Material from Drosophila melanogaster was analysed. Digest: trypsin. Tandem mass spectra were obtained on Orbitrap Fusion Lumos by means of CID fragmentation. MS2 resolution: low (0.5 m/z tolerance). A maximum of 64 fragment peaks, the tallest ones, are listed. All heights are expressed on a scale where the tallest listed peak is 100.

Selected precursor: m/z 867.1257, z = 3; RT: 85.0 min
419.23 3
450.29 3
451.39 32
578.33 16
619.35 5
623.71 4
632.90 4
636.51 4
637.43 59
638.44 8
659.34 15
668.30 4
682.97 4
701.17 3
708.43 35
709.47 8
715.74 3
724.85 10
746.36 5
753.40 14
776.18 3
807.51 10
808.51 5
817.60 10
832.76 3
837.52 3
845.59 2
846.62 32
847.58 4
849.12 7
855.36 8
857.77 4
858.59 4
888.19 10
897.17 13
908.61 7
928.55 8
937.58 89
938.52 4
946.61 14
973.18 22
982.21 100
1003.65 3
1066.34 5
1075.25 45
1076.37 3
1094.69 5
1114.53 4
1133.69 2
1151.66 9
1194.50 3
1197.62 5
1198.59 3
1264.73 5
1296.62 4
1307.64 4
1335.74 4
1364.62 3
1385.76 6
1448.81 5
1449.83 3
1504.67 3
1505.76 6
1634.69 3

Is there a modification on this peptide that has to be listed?
Yes, this peptide carries a TMTpro tag on the N-terminus and a TMTpro tag on K20.

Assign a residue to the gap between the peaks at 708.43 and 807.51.
Measured gap 99.08 versus residue mass 99.07: a match to valine (V).

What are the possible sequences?
(+304.21)-DSAPATDGSGTALGWTVAWK(+304.21) (very high)

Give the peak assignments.
451.39 -> y1+; 578.33 -> b3+; 637.43 -> y2+; 638.44 -> y2+ iso1; 659.34 -> b12-H2O++; 708.43 -> y3+; 709.47 -> y3+ iso1; 724.85 -> b13++; 746.36 -> b5+; 753.40 -> b14++; 807.51 -> y4+; 808.51 -> y4+ iso1; 837.52 -> b15-H2O++; 846.62 -> b15++; 888.19 -> b16-H2O++; 897.17 -> b16++; 908.61 -> y5+; 937.58 -> b17-H2O++; 946.61 -> b17++; 973.18 -> b18-H2O++; 982.21 -> b18++; 1075.25 -> b19++; 1094.69 -> y6+; 1133.69 -> y7-H2O+; 1151.66 -> y7+; 1448.81 -> b13+; 1449.83 -> b13+ iso1; 1505.76 -> b14+

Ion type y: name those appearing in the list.
y1, y2, y3, y4, y5, y6 and y7.